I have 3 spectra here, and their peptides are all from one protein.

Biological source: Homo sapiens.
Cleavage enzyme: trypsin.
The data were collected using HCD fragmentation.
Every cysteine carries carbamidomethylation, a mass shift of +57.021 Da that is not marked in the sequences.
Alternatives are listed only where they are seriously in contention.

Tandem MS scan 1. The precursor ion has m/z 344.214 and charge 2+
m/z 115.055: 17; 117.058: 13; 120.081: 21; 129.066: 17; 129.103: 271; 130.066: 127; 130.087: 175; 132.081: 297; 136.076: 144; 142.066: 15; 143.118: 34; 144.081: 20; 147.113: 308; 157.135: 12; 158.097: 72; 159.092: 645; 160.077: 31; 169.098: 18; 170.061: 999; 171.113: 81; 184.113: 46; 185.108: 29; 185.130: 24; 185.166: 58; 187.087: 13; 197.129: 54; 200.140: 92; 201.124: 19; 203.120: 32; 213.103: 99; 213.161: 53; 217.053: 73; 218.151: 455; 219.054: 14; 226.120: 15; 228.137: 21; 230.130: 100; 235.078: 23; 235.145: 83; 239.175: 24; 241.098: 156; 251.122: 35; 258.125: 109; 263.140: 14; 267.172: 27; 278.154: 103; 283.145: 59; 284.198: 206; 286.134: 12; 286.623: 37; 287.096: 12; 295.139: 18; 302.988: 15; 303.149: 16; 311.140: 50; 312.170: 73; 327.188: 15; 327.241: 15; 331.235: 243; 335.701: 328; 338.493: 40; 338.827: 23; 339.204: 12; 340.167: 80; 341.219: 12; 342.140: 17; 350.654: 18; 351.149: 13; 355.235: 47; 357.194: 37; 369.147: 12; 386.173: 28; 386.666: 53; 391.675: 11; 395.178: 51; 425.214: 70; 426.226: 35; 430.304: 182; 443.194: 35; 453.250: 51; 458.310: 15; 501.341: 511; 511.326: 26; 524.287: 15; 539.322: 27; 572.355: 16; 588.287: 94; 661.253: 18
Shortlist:
* WAVIAK - very high, 99%
Fragment assignments: 129.103 (y1-H2O), 130.087 (y1-NH3), 143.118 (internal-AV-CO), 147.113 (y1), 157.135 (internal-IA-CO), 159.092 (Imm-W), 171.113 (internal-AV), 185.130 (internal-IA), 185.166 (internal-VI-CO), 200.140 (y2-H2O), 201.124 (y2-NH3), 213.161 (internal-VI), 218.151 (y2), 230.130 (a2), 258.125 (b2), 284.198 (internal-AVI), 331.235 (y3), 335.701 (precursor-NH3(2+)), 355.235 (internal-AVIA), 357.194 (b3), 430.304 (y4), 501.341 (y5)

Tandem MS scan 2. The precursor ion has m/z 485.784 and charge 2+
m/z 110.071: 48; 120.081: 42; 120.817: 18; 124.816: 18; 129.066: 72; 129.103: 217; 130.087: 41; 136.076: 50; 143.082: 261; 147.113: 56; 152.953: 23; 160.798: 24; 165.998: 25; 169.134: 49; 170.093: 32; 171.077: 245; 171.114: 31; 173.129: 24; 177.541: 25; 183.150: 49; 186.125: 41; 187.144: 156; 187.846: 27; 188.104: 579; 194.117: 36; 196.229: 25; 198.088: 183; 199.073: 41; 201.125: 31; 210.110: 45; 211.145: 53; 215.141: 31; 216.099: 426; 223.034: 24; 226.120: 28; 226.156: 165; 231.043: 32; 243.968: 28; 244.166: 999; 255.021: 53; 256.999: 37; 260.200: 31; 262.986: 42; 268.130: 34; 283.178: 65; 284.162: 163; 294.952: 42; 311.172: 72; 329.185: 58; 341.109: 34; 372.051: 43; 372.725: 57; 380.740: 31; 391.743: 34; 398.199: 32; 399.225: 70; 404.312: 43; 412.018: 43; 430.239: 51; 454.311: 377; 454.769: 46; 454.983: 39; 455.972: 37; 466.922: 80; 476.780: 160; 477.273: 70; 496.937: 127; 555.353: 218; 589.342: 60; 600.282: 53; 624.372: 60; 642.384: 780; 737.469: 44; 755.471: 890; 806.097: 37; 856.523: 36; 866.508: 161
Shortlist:
* NTLSTPLPK - very high, 99%
Fragment assignments: 129.103 (y1-H2O), 130.087 (y1-NH3), 147.113 (y1), 173.129 (internal-LS-CO), 183.150 (internal-PL-CO), 187.144 (internal-TL-CO), 188.104 (a2), 198.088 (b2-H2O), 199.073 (b2-NH3), 201.125 (internal-LS), 211.145 (internal-PL), 215.141 (internal-TL), 216.099 (b2), 226.156 (y2-H2O), 244.166 (y2), 311.172 (b3-H2O), 329.185 (b3), 398.199 (b4-H2O), 399.225 (internal-LSTP), 454.311 (y4), 476.780 (precursor-H2O(2+)), 477.273 (precursor-NH3(2+)), 555.353 (y5), 624.372 (y6-H2O), 642.384 (y6), 737.469 (y7-H2O), 755.471 (y7), 856.523 (y8)

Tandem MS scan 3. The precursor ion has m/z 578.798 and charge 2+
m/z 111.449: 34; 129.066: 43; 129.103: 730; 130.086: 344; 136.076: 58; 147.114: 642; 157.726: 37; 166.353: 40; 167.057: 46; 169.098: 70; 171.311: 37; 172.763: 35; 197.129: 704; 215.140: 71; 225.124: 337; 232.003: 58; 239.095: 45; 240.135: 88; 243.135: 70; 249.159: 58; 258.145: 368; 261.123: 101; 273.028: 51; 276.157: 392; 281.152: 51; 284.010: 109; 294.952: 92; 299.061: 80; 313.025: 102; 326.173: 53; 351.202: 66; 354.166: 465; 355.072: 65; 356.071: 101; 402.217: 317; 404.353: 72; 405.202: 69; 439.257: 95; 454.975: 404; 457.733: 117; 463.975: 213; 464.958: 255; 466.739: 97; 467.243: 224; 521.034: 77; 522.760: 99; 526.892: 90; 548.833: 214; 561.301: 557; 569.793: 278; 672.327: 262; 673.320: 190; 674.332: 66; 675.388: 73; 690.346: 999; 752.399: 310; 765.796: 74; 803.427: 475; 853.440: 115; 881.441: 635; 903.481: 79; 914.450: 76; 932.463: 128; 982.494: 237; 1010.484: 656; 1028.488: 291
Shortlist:
* (pyro)-QLEIEREEK - very high, 99%
Fragment assignments: 129.103 (y1-H2O), 130.086 (y1-NH3), 147.114 (y1), 197.129 (a2), 215.140 (internal-LE-CO), 225.124 (b2), 243.135 (internal-LE), 258.145 (y2-H2O), 276.157 (y2), 281.152 (y4(2+)), 326.173 (a3), 354.166 (b3), 402.217 (y6(2+)), 405.202 (y3), 439.257 (a4), 457.733 (y7-H2O(2+)), 466.739 (y7(2+)), 467.243 (b4), 561.301 (y4), 569.793 (precursor-H2O(2+)), 672.327 (y5-H2O), 673.320 (y5-NH3), 690.346 (y5), 752.399 (b6), 803.427 (y6), 853.440 (a7), 881.441 (b7), 914.450 (y7-H2O), 932.463 (y7), 1010.484 (b8)

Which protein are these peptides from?
Synaptonemal complex protein 1 (SYCP1, Q15431).

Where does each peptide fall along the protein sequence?
QLEIEREEK (766-774), NTLSTPLPK (845-853), WAVIAK (956-961).

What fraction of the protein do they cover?
2% coverage, from 24 of 976 residues.